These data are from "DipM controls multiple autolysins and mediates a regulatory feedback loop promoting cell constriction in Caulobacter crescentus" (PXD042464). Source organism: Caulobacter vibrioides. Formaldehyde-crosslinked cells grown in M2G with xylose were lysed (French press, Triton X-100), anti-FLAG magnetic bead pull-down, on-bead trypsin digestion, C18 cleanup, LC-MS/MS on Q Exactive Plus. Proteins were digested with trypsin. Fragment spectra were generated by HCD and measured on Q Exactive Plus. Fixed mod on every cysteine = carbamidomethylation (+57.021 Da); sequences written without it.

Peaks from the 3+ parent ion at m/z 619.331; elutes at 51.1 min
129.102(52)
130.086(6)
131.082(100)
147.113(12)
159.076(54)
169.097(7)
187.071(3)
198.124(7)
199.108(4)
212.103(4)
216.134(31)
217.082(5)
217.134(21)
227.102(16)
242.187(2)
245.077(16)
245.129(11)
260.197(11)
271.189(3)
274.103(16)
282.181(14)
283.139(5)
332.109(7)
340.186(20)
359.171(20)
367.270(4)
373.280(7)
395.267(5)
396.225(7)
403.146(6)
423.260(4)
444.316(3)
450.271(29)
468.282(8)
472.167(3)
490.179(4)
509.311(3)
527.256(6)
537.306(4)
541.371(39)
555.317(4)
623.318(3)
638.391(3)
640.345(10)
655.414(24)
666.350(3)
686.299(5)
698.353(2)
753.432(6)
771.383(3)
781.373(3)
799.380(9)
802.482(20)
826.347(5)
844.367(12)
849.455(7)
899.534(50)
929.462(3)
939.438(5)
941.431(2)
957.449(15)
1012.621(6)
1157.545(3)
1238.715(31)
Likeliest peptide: SADESKPELPFNPALLK [high]
Modifications: none
Formula: C84H134N20O27
Calculated monoisotopic mass: 1854.9727 Da
Explained intensity: 92%
Cleavages seen: 14 of 16
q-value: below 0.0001
Protein: DNA-directed RNA polymerase subunit alpha (rpoA, B8H4F8)
Species: Caulobacter vibrioides
Precursor neutral mass: 1854.971 Da
Order taken from the database: S1-A2, P7-E8
Fragment ions:
129.102(52) "y1-H2O"
130.086(6) "y1-NH3"
131.082(100) "a2"
147.113(12) "y1"
159.076(54) "b2"
169.097(7) "int(PA)"
187.071(3) "int(AD)"
198.124(7) "int(SK-H2O)"
199.108(4) "int(PE-CO)"
212.103(4) "int(NP)"
216.134(31) "int(SK)"
217.082(5) "int(ES)"
217.134(21) "int(PF-CO)"
227.102(16) "int(PE)"
242.187(2) "y2-H2O"
245.077(16) "int(DE)"
245.129(11) "int(PF)"
260.197(11) "y2"
271.189(3) "y5++"
274.103(16) "b3"
282.181(14) "int(PAL)"
283.139(5) "int(NPA)"
332.109(7) "int(DES)"
340.186(20) "int(PEL)"
359.171(20) "int(PFN)"
367.270(4) "none"
373.280(7) "y3"
395.267(5) "int(PALL)"
396.225(7) "int(NPAL)"
403.146(6) "b4"
423.260(4) "none"
444.316(3) "y4"
450.271(29) "y8++"
468.282(8) "int(KPEL)"
472.167(3) "b5-H2O"
490.179(4) "b5"
509.311(3) "none"
527.256(6) "none"
537.306(4) "none"
541.371(39) "y5"
555.317(4) "none"
623.318(3) "none"
638.391(3) "y6-NH3"
640.345(10) "int(PFNPAL)"
655.414(24) "y6"
666.350(3) "none"
686.299(5) "none"
698.353(2) "int(PELPFN)"
753.432(6) "none"
771.383(3) "none"
781.373(3) "none"
799.380(9) "none"
802.482(20) "y7"
826.347(5) "none"
844.367(12) "b8"
849.455(7) "y15++"
899.534(50) "y8"
929.462(3) "a9"
939.438(5) "b9-H2O"
941.431(2) "none"
957.449(15) "b9"
1012.621(6) "y9"
1157.545(3) "none"
1238.715(31) "y11"